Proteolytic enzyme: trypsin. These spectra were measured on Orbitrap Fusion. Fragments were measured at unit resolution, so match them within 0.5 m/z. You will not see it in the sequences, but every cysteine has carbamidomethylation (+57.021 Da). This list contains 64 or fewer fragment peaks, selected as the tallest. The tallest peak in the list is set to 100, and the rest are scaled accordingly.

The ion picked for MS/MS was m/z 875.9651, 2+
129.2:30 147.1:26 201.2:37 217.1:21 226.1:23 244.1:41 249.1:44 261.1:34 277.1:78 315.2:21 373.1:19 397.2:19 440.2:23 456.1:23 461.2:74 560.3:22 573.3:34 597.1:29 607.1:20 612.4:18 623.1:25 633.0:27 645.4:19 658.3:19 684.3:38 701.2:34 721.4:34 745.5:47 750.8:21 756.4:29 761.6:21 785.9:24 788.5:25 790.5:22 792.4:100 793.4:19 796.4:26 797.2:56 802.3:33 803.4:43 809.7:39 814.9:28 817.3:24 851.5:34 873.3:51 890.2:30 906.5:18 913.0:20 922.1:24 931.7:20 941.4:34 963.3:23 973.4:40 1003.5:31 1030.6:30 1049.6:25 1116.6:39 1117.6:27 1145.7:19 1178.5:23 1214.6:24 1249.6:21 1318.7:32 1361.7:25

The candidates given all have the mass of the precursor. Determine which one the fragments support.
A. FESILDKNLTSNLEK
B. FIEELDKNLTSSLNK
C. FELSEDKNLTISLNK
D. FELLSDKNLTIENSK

Option C, FELSEDKNLTISLNK. Matches among the b and y ions: 4 for A, 9 for B, 15 for C and 5 for D.

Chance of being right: 0.99
Fragment assignments:
y_1-18	129.2
y_1	147.1
a_2	249.1
y_2	261.1
b_2	277.1
y_4	461.2
y_10(2+)	573.3
y_6-17	658.3
b_6	721.4
y_7	788.5
y_14(2+)	802.3
b_8	963.3
y_9	1030.6
y_10	1145.7
y_12	1361.7